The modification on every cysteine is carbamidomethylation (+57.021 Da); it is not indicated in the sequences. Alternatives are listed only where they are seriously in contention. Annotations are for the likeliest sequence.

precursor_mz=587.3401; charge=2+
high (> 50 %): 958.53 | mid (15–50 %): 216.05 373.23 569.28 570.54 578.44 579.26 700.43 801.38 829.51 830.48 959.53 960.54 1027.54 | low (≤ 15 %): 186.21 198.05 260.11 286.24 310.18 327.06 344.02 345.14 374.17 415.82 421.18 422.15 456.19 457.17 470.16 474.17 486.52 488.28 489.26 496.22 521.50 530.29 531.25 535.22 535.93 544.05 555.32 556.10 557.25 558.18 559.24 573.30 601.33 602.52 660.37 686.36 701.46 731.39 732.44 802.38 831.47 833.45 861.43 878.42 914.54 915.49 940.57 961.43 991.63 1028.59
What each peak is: y2 +LK (260.11); y3 +I (373.23); y4 +D (488.28); y5 +L (601.33); y6 +V (700.43); y7 +E (829.51); y8 +E (958.53); y9(2+) +K (544.05); b2 +SK (216.05); b3 +E (345.14); b4 +E (474.17); b5 +V (573.30); b6 +L (686.36); b7 +D (801.38); b8 +I (914.54); b9 +L (1027.54); y8-H2O (940.57); b2-H2O (198.05); b3-H2O (327.06); b4-H2O (456.19); b5-H2O (555.32); precursor-H2O(2+) (578.44); y3 isotope (374.17); y4 isotope (489.26); y5 isotope (602.52); y6 isotope (701.46); b7 isotope (802.38); y7 isotope (830.48); b8 isotope (915.49); y8 isotope (959.53); b9 isotope (1028.59)
Proposed sequence: SKEEVLDILK
Assignment confidence: 99%
Modified residues: none; Calculated mass: 1172.6653 Da; Mass error: +0.3 ppm; Explained intensity: 68%; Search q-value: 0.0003; From protein: Alpha,alpha-phosphotrehalase (HNR31_002610, A0A7W0C0L9); Position in protein: 403-412; Stretches of unproven order: none

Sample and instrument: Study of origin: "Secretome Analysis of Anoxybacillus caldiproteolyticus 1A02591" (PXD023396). organism=Thermaerobacillus caldiproteolyticus. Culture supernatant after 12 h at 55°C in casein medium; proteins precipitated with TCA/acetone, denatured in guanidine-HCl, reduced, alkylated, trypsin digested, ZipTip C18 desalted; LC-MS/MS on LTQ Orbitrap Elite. Recorded for this sample: strain: 1A02591; material: culture supernatant (secretome); medium: casein medium (0.3% casein, 0.2% yeast extract, artificial seawater, pH 7.5); time: 12 h growth at 55°C; extract: TCA/acetone precipitated proteins, trypsin digest; genome: JAEILW000000000. Proteolysis: trypsin. Mass spectrometer LTQ Orbitrap Elite, fragmentation CID. The fragment scans are low resolution (about ±0.5 m/z).